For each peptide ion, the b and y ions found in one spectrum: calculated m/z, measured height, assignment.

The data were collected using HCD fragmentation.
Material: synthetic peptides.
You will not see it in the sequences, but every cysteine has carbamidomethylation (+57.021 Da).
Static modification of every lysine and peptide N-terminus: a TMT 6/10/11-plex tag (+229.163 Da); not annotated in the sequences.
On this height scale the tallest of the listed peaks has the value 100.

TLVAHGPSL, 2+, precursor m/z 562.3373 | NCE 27
110.07 21.0% imm H
132.10 1.0% y1
219.13 14.0% y2
316.19 89.0% y3
331.22 6.0% b1
373.21 99.0% y4
376.24 35.0% b5²⁺
404.75 73.0% b6²⁺
444.30 11.0% b2
453.27 20.0% b7²⁺
496.79 80.0% b8²⁺
510.27 40.0% y5
543.37 39.0% b3
581.30 11.0% y6
614.41 100.0% b4
680.37 1.0% y7
751.47 95.0% b5
793.46 2.0% y8
808.49 56.0% b6

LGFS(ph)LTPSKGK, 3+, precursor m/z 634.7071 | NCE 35
343.25 29.0% b1
376.28 24.0% y1
395.78 5.0% y3²⁺
400.28 12.0% b2
433.30 15.0% y2
439.30 3.0% y4²⁺
487.82 100.0% y5²⁺
538.35 18.0% y6²⁺
547.34 11.0% b3
594.89 41.0% y7²⁺
877.59 3.0% y4
974.64 12.0% y5
1075.69 2.0% y6

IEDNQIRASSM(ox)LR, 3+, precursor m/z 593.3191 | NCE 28
175.12 44.4% y1
343.25 11.1% b1
472.30 11.1% b2
549.81 11.1% b7²⁺
596.32 100.0% y10²⁺
745.88 11.1% b11²⁺
802.42 11.1% b12²⁺

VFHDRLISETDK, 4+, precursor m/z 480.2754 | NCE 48
295.50 22.0% b5³⁺
307.19 11.0% b3²⁺
329.24 49.0% b1
333.20 3.0% b6³⁺
364.70 15.0% b4²⁺
376.28 100.0% y1
442.75 71.0% b5²⁺
476.31 42.0% b2
491.30 61.0% y2
499.29 15.0% b6²⁺
555.83 7.0% b7²⁺
592.35 13.0% y3
599.35 2.0% b8²⁺
613.37 7.0% b3
663.87 1.0% b9²⁺
728.39 15.0% b4

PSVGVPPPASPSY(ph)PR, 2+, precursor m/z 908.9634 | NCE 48
175.12 20.0% y1
272.17 22.0% y2
414.26 68.0% b2
513.32 36.0% b3
570.34 100.0% b4
669.41 26.0% b5
699.29 18.0% y5
786.32 8.0% y6
857.36 8.0% y7
954.41 15.0% y8
1148.51 4.0% y10